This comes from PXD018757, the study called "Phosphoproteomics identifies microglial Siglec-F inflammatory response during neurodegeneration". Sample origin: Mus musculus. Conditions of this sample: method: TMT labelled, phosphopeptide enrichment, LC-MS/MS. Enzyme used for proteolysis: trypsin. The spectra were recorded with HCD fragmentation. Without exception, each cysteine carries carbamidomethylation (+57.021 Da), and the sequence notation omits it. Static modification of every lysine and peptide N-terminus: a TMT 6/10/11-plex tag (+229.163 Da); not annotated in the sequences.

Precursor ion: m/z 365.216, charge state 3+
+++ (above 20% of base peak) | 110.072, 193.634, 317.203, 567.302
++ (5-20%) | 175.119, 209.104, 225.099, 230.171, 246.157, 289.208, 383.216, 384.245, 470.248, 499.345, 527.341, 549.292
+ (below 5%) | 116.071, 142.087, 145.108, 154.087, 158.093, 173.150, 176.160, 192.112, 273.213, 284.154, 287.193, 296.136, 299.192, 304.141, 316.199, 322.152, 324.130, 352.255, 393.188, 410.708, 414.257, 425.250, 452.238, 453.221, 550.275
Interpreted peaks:
175.119: y1 +R
246.157: y2 +A
383.216: y3 +H
192.112: y3++
470.248: y4 +S
567.302: y5 +P
284.154: y5++
317.203: b1 +S
414.257: b2 +P
527.341: b3 +L
158.093: y1-NH3
452.238: y4-H2O
453.221: y4-NH3
549.292: y5-H2O
550.275: y5-NH3
289.208: a1
499.345: a3
209.104: internal HA
225.099: internal SH
296.136: internal SHA
304.141: internal PSH-H2O
322.152: internal PSH
393.188: internal PSHA
110.072: immonium H
230.171: tag ion
Interpretation: SPLPSHAR
Posterior probability: 99%
PTMs: only the fixed ones
Formula: C45[13C]4H81N14[15N]O13
Bonds covered: 7 of 7
From protein: Isoform 4 of Myelin basic protein (Mbp, P04370-4)
Protein positions: 66-73
Residues whose order the peaks leave open: none